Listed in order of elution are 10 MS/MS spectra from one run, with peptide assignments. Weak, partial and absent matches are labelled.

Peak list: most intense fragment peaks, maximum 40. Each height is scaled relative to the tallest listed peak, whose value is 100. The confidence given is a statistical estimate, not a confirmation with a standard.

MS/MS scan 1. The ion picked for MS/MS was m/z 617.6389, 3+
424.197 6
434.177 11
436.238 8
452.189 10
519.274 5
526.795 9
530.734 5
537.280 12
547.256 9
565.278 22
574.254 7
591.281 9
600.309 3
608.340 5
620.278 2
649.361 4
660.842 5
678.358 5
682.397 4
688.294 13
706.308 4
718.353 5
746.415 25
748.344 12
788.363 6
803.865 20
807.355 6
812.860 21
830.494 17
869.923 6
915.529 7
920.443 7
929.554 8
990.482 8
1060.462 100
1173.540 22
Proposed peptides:
  LIEGAGHLPQEDW[Dioxidation]PEK	40%
Peaks accounted for: [(591.281, "y4"), (706.308, "y5"), (1060.462, "y8"), (530.734, "y8++"), (1173.540, "y9"), (748.344, "y13++"), (812.860, "y14++"), (678.358, "b7"), (788.363, "b14++"), (574.254, "y4-NH3"), (688.294, "y5-H2O"), (803.865, "y14-H2O++")]

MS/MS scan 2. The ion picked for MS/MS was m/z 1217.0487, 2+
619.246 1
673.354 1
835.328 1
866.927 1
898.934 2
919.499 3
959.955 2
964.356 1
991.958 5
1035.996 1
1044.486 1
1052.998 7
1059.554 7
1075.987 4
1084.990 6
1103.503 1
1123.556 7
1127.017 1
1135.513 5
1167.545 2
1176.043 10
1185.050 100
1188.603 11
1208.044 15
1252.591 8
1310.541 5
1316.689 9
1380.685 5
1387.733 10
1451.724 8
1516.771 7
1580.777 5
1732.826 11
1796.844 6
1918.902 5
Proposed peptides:
  YTGEGESEEAKEGM[Oxidation]FVK[Trimethyl]GYTY	85%
Chemical formula: C108H157N23O39S
Error: +4.1 ppm
Order taken from the database: G3-E4, G5-E6, S7-E8, G13-M14, F15-V16, K17-Y19, T20-Y21
Peaks accounted for: [(673.354, "y5"), (919.499, "y7"), (1123.556, "y9"), (1252.591, "y10"), (1380.685, "y11"), (1451.724, "y12"), (1580.777, "y13"), (1796.844, "y15"), (898.934, "y15++"), (991.958, "y17++"), (1084.990, "y19++"), (1135.513, "y20++"), (1310.541, "b12"), (1075.987, "b19++"), (1059.554, "y9-CH4SO"), (1188.603, "y10-CH4SO"), (1316.689, "y11-CH4SO"), (1387.733, "y12-CH4SO"), (1516.771, "y13-CH4SO"), (866.927, "y15-CH4SO++"), (1918.902, "y17-CH4SO"), (959.955, "y17-CH4SO++"), (964.356, "b9-H2O"), (1185.050, "prec-CH4SO++"), (1208.044, "prec-H2O++")]

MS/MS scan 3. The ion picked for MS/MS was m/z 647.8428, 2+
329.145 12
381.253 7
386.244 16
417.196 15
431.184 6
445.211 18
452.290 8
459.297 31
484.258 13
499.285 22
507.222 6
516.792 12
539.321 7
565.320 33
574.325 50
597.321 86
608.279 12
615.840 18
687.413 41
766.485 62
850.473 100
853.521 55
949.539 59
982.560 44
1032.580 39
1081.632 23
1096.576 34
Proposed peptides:
  TPM[Oxidation]VYLN[Deamidated]NVVK	95%
  TPM[Oxidation]VYLNN[Deamidated]VVK	5%
Chemical formula: C58H95N13O18S
Error: +5.5 ppm
Order taken from the database: N8-K11
Peaks accounted for (first sequence): [(459.297, "y4"), (574.325, "y5"), (687.413, "y6"), (850.473, "y7"), (949.539, "y8"), (1096.576, "y9"), (597.321, "y10++"), (445.211, "b4"), (608.279, "b5"), (1032.580, "y9-CH4SO"), (565.320, "y10-CH4SO++"), (329.145, "internal N[Deamidated]NV")]

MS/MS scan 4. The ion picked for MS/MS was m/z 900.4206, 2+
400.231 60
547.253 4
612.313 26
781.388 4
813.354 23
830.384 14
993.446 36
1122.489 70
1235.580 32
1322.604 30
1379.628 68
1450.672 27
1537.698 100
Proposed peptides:
  YVSAGSIEYW[Dioxidation]PDPQR	90%
Chemical formula: C81H114N20O27
Error: +5.8 ppm
Order taken from the database: Y1-V2, P11-D12, P13-R15
Peaks accounted for: [(400.231, "y3"), (612.313, "y5"), (830.384, "y6"), (993.446, "y7"), (1122.489, "y8"), (1235.580, "y9"), (1322.604, "y10"), (1379.628, "y11"), (1450.672, "y12"), (1537.698, "y13"), (813.354, "y6-NH3"), (547.253, "b6-H2O")]

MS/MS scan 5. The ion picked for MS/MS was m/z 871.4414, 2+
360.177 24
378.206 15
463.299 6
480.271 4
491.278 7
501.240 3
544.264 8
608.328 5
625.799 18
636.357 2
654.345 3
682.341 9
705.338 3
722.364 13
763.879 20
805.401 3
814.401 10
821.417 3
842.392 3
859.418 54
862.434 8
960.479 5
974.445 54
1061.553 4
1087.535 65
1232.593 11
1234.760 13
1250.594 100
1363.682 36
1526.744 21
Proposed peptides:
  LTYLYLDHNQFTGR isolated at M+1	99%
Chemical formula: C80H117N21O23
Order taken from the database: N9-R14
Peaks accounted for: [(722.364, "y6"), (859.418, "y7"), (974.445, "y8"), (1087.535, "y9"), (544.264, "y9++"), (1250.594, "y10"), (625.799, "y10++"), (1363.682, "y11"), (682.341, "y11++"), (1526.744, "y12"), (763.879, "y12++"), (814.401, "y13++"), (378.206, "b3"), (491.278, "b4"), (654.345, "b5"), (705.338, "y6-NH3"), (842.392, "y7-NH3"), (1232.593, "y10-H2O"), (805.401, "y13-H2O++"), (862.434, "prec-NH3++")]

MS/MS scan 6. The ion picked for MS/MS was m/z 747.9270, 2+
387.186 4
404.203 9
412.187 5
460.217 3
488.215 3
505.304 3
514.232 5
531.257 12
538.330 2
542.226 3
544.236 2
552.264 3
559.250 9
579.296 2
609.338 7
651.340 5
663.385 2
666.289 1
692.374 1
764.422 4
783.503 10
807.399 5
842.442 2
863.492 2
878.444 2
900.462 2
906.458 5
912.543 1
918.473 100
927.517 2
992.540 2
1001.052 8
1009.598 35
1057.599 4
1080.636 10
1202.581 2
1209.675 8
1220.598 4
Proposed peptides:
  VSVEAPEPVEVIVK	90%
Chemical formula: C68H115N15O22
Error: +3.6 ppm
Order taken from the database: V1-V3, P8-K14
Peaks accounted for: [(783.503, "y7"), (912.543, "y8"), (1009.598, "y9"), (505.304, "y9++"), (1080.636, "y10"), (1209.675, "y11"), (538.330, "internal PVEVI"), (651.340, "internal PEPVEV")]

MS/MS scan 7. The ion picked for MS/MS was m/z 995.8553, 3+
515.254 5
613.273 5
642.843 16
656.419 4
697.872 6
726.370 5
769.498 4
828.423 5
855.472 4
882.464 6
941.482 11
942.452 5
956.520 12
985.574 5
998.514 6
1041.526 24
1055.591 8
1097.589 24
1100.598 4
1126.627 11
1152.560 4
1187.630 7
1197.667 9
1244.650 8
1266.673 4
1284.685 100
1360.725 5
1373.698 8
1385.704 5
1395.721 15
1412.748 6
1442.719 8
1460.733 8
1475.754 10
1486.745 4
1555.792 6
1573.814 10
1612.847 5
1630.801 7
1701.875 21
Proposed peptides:
  SKPETGEVIGVFESLQPSDTDLGAK[Carbamidomethyl]VPK	60%
  SKPETGEVIGVFESLQPSDTDLGAKVPK[Carbamidomethyl]	5%
Peaks accounted for (first sequence): [(656.419, "y6"), (769.498, "y7"), (985.574, "y9"), (1100.598, "y10"), (1187.630, "y11"), (1284.685, "y12"), (642.843, "y12++"), (1412.748, "y13"), (1612.847, "y15"), (1385.704, "y26++"), (828.423, "b8"), (941.482, "b9"), (998.514, "b10"), (1097.589, "b11"), (1244.650, "b12"), (1373.698, "b13"), (1460.733, "b14"), (1573.814, "b15"), (1701.875, "b16"), (1266.673, "y12-H2O"), (1395.721, "y13-NH3"), (697.872, "y13-H2O++"), (1442.719, "b14-H2O"), (1555.792, "b15-H2O")]

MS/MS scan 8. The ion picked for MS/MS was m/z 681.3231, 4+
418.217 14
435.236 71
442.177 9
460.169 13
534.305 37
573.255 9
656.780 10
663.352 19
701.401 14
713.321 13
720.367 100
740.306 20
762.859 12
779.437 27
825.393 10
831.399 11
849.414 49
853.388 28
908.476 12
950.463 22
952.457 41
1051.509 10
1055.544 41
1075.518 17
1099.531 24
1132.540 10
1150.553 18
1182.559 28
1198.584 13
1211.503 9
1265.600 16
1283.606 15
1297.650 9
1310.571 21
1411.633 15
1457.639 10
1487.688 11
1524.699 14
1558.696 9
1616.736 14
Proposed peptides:
  ITGDDAPGETW[Dioxidation]HIVFTTEGEVPYR	35%
Peaks accounted for: [(435.236, "y3"), (534.305, "y4"), (663.352, "y5"), (720.367, "y6"), (849.414, "y7"), (950.463, "y8"), (1051.509, "y9"), (1198.584, "y10"), (1297.650, "y11"), (1075.518, "y18++"), (573.255, "b6"), (656.780, "b12++"), (713.321, "b13++"), (1524.699, "b14"), (762.859, "b14++"), (831.399, "y7-H2O"), (740.306, "internal PGETW[Dioxidation]H")]

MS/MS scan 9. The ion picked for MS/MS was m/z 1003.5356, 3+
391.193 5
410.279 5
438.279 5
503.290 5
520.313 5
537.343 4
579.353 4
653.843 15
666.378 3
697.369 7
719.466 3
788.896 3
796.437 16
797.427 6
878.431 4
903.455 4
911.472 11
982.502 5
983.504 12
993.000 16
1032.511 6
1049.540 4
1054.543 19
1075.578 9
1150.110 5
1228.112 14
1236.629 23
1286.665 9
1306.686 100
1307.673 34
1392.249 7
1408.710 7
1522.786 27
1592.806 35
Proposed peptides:
  LNPLVSSLSLYDIAN[Deamidated]TPGVAADVGHINTR	60%
Peaks accounted for: [(503.290, "y4"), (697.369, "y6"), (796.437, "y7"), (911.472, "y8"), (982.502, "y9"), (1306.686, "y13"), (653.843, "y13++"), (1522.786, "y15"), (993.000, "y19++"), (1049.540, "y20++"), (1236.629, "y24++"), (438.279, "b4"), (537.343, "b5"), (788.896, "y16-NH3++"), (1228.112, "y24-NH3++"), (520.313, "b5-NH3"), (1408.710, "b28-H2O++"), (410.279, "a4")]

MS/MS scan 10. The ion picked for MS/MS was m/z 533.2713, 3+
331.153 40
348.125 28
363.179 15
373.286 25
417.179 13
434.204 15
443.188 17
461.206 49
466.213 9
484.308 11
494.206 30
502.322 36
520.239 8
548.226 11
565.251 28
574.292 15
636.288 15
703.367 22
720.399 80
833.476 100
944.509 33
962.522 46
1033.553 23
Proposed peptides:
  MAQYAAELW[Dioxidation]ELLK	90%
Chemical formula: C73H112N16O22S
Error: +3.9 ppm
Order taken from the database: M1-Y4, L11-K13
Peaks accounted for: [(373.286, "y3"), (502.322, "y4"), (720.399, "y5"), (833.476, "y6"), (962.522, "y7"), (1033.553, "y8"), (494.206, "b4"), (565.251, "b5"), (636.288, "b6"), (484.308, "y4-H2O"), (703.367, "y5-NH3"), (944.509, "y7-H2O"), (548.226, "b5-NH3"), (466.213, "a4"), (434.204, "internal AQYA"), (461.206, "internal ELW[Dioxidation]"), (574.292, "internal LW[Dioxidation]EL")]

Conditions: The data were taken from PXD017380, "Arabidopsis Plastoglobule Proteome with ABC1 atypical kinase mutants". The sample comes from Arabidopsis thaliana. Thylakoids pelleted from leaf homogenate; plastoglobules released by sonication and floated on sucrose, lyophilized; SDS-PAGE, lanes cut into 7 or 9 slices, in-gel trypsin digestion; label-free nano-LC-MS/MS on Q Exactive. Experimental condition: strain: Col-0; time: 2.5 weeks growth; medium: soil, 16 hour photoperiod. Proteolysis was carried out with trypsin. The mass spectrometer used for acquisition was Q Exactive.